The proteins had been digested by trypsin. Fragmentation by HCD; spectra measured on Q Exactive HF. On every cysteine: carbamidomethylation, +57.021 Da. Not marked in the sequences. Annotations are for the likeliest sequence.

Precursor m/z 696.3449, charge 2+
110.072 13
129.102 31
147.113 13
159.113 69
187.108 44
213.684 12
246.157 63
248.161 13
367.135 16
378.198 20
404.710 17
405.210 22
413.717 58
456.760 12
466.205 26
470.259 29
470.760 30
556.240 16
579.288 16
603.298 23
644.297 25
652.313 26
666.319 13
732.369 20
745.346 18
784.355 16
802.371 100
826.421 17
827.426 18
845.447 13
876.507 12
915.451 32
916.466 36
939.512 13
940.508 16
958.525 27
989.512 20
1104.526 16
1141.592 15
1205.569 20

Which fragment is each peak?
- y1, 147.113
- y2, 248.161
- y6, 732.369
- y7, 845.447
- y9, 989.512
- y10, 1104.526
- y11, 1205.569
- y11++, 603.298
- b2, 187.108
- y1-H2O, 129.102
- y8-NH3, 915.451
- a2, 159.113
- immonium H, 110.072

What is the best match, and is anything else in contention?
SVTDGSLTM[Oxidation]HVTK
ID confidence: near certain, 98%

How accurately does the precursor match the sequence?
theoretical_mz=696.3454; error=-0.7 ppm.

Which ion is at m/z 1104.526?
The ion y10 accounts for m/z 1104.526: the last 10 residues (DGSLTMHVTK), charge 1+.

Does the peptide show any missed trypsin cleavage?
It has none.